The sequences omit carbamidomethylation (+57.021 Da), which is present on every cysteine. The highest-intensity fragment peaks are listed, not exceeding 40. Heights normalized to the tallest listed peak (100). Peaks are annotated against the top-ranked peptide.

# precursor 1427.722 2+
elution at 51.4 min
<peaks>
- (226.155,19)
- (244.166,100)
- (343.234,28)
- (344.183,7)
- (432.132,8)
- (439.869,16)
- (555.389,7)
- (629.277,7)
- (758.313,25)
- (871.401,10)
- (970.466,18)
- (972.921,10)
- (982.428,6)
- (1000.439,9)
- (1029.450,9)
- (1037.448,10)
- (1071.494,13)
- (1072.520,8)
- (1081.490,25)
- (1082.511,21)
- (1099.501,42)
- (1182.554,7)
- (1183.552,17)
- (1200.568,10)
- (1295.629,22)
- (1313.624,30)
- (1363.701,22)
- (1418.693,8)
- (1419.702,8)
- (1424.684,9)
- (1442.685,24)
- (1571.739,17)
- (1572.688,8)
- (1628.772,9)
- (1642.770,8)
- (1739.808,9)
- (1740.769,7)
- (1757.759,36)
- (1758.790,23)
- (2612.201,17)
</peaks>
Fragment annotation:
244.166  y2
343.234  y3
555.389  y5
758.313  b6
1000.439  b8
1099.501  b9
1200.568  b10
1313.624  b11
1442.685  b12
1571.739  b13
1642.770  b14
1757.759  b15
1037.448  b19++
226.155  y2-H2O
982.428  b8-H2O
1081.490  b9-H2O
1182.554  b10-H2O
1183.552  b10-NH3
1295.629  b11-H2O
1424.684  b12-H2O
1739.808  b15-H2O
1740.769  b15-NH3
1418.693  p-H2O++
344.183  int TLE
Assignment: EPRPM(+31.99)DELVTLEEADGGSDILLVVPK (0.80)
Measured neutral mass: 2853.429 Da

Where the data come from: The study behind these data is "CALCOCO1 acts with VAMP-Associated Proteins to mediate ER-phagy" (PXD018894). Source organism: Homo sapiens. Sample conditions: strain: Flp-In T-REx HEK293; material: cell lysate; genotype: stable expression of EGFP-CALCOCO1; treatment: bait: EGFP-CALCOCO1; extract: GFP immunoprecipitate. Protease used: trypsin. Acquisition details: instrument Q Exactive, fragmentation HCD.